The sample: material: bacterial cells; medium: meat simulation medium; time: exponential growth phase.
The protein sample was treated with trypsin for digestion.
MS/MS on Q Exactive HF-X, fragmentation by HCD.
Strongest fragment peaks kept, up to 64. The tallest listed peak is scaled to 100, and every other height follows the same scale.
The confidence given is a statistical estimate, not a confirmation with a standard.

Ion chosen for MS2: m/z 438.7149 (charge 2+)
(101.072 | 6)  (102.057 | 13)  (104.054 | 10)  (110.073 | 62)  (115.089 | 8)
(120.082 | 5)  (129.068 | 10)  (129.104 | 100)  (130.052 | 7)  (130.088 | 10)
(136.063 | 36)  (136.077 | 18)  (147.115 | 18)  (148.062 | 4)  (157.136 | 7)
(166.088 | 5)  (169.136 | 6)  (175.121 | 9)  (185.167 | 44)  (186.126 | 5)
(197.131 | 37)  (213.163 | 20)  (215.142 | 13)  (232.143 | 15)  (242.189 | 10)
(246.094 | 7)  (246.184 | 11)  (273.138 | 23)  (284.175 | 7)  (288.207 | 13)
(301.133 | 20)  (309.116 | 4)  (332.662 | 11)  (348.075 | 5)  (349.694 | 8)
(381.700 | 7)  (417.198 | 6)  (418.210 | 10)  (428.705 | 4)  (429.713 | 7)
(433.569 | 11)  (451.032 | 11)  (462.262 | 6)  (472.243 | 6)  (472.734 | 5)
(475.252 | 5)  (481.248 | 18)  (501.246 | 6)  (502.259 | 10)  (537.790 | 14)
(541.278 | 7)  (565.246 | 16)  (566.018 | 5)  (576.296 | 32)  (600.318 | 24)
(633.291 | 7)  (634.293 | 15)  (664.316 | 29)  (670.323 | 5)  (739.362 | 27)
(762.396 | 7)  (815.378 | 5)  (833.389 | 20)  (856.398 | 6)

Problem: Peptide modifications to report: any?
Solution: Negative.

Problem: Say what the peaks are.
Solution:
* 110.07 = immonium H
* 136.08 = immonium Y
* 175.12 = y1
* 232.14 = y2
* 273.14 = a2
* 301.13 = b2
* 429.71 = precursor-H2O²⁺
* 475.25 = y4
* 576.30 = y5
* 739.36 = y6

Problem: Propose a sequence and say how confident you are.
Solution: HYTGWGR
Certainty: 0.85

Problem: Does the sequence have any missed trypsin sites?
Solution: It has none.

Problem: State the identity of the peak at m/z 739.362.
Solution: At m/z 739.362: y6, corresponding to the last 6 residues (YTGWGR), charge 1+.

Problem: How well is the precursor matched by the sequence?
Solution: m/z (calc) = 438.7092; error = +13.0 ppm.

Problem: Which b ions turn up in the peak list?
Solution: b2.